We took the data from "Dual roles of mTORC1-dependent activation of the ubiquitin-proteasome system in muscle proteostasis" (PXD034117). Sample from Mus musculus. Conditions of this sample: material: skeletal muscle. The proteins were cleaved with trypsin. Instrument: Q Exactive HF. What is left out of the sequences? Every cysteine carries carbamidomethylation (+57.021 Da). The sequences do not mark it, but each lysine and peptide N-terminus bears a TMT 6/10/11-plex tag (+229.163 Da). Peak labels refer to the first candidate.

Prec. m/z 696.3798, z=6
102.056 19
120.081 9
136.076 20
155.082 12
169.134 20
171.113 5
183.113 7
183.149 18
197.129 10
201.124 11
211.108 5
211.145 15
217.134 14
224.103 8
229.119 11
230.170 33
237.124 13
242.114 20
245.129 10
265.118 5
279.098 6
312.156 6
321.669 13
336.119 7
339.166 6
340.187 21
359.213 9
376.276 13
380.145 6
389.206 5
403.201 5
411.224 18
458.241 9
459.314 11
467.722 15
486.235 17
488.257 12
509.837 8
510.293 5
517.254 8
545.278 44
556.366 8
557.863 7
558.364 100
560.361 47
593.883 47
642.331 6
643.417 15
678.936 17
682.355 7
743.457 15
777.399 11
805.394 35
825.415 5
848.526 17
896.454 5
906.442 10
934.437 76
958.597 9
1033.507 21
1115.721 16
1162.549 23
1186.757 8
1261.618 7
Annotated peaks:
* 376.276 = y1
* 560.361 = y3
* 459.314 = y4++
* 509.837 = y5++
* 1115.721 = y6
* 558.364 = y6++
* 1186.757 = y7
* 593.883 = y7++
* 643.417 = y8++
* 678.936 = y9++
* 743.457 = y10++
* 848.526 = y12++
* 359.213 = b1
* 488.257 = b2
* 545.278 = b3
* 642.331 = b4
* 805.394 = b5
* 934.437 = b6
* 1033.507 = b7
* 1162.549 = b8
* 1261.618 = b9
* 777.399 = a5
* 906.442 = a6
* 155.082 = internal GP
* 169.134 = internal VP-CO
* 171.113 = internal AV
* 183.113 = internal VT-H2O
* 183.149 = internal PL-CO
* 197.129 = internal VP
* 201.124 = internal VT
* 211.108 = internal EV-H2O
* 211.145 = internal PL
* 217.134 = internal PF-CO
* 224.103 = internal PGS-H2O
* 229.119 = internal EV
* 237.124 = internal TY-CO
* 242.114 = internal PGS
* 245.129 = internal PF
* 265.118 = internal TY
* 279.098 = internal YD
* 336.119 = internal YDG
* 339.166 = internal PGSP
* 340.187 = internal PLE
* 380.145 = internal TYD
* 411.224 = internal PLEA
* 486.235 = internal PGSPF
* 510.293 = internal PLEAV
* 556.366 = internal PTK
* 102.056 = E immonium
* 120.081 = F immonium
* 136.076 = Y immonium
* 230.170 = tag ion
Best hit: EEGPYEVEVTYDGVPVPGSPFPLEAVAPTKPSK, probability 99%
Calculated mass: 4172.2178 Da
Mass error: +4.2 ppm
Protein: Filamin-A (Flna, Q8BTM8)
Protein positions: 1037-1069
Observed mass: 4172.235 Da